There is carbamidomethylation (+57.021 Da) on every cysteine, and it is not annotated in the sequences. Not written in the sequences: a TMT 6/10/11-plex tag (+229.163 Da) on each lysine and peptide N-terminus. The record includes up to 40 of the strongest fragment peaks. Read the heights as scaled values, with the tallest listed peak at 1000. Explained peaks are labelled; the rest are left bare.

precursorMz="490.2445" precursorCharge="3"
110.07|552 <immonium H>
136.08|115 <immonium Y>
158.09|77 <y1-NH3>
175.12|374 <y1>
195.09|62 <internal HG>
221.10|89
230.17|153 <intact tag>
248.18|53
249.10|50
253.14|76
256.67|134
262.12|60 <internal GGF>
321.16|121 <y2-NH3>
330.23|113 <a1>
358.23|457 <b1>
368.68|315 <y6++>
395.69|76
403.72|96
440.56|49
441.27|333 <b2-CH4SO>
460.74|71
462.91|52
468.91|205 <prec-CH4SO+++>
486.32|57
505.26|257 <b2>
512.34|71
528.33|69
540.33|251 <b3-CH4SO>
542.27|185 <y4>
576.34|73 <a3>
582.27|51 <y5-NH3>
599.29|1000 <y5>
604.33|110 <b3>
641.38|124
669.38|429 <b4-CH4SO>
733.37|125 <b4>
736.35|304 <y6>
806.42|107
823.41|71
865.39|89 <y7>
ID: QM[+15.9949]VEHGGFYR
Confidence in the match: confident
Intensity explained: 82% | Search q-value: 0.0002 | Neutral mass: 1467.712 Da | Order not fixed by the main ion series: G7-Y9

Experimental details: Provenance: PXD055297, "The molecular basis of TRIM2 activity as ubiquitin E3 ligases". The study's record names Homo sapiens and Mus musculus. Protein cleavage by trypsin. Ions fragmented via HCD.